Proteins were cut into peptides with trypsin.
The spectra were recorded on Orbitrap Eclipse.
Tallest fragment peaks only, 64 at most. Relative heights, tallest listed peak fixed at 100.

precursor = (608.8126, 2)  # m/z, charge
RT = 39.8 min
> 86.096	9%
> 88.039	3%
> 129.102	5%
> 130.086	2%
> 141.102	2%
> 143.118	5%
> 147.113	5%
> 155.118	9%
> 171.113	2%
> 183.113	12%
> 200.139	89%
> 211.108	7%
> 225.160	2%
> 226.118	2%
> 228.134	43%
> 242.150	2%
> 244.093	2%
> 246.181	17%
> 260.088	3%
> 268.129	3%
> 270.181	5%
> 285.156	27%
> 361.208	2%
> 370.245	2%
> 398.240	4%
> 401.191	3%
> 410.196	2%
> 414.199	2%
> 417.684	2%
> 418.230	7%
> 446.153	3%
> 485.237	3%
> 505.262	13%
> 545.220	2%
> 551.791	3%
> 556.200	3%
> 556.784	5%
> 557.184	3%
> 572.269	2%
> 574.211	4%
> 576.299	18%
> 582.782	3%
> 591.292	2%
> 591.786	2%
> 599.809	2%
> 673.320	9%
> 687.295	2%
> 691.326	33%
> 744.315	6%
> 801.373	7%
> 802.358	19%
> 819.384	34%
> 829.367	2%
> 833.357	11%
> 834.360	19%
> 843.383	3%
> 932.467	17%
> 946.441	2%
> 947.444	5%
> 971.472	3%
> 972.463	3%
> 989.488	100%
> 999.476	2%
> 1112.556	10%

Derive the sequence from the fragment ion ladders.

With a charge of 2+, the precursor at m/z 608.8126 amounts to 1215.611 Da as a neutral molecule.

y series, read from the C-terminus, starting from water plus a proton (19.018):
y1 147.113: +128.095 = K
y2 246.181: +99.068 = V
y3 361.208: +115.027 = D
y4 418.230: +57.022 = G
y5 505.262: +87.032 = S
y6 576.299: +71.037 = A
y7 691.326: +115.027 = D
y8 819.384: +128.058 = Q
y9 932.467: +113.083 = L/I
y10 989.488: +57.021 = G
The whole peptide (MH+) lies 227.13 above the last y ion, matching possibly A + R, or L/I + N, or Q + V (order not shown)

With a proton (1.007) as the starting point, the b ladder from the N-terminus reads:
b2 228.134: +227.127 = possibly A + R, or L/I + N, or Q + V (order not shown)
b3 285.156: +57.022 = G
b4 398.240: +113.084 = L/I

That gives <gap 227.127>GLQDASGDVK; these steps do not settle the rest. I and L are not distinguished.

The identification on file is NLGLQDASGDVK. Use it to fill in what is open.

- NL: calculated 227.127, observed 227.127
Its calculated mass is 1215.610 Da, and the precursor gives 1215.611.

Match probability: 0.99
Marked peaks: imm. L/I 86.096; imm. D 88.039; y1-H2O 129.102; y1-NH3 130.086; int. LG-CO 143.118; y1 147.113; int. LG 171.113; a2 200.139; b2-NH3 211.108; b2 228.134; int. LQ 242.150; int. QD 244.093; y2 246.181; int. SGD 260.088; b3-NH3 268.129; b3 285.156; y3 361.208; a4 370.245; b4 398.240; y8-H2O^2+ 401.191; y8^2+ 410.196; int. GLQD 414.199; y4 418.230; y5 505.262; y11^2+ 551.791; y6 576.299; p-H2O^2+ 599.809; y7-H2O 673.320; y7 691.326; y8-H2O 801.373; y8-NH3 802.358; y8 819.384; y9 932.467; y10-H2O 971.472; y10-NH3 972.463; y10 989.488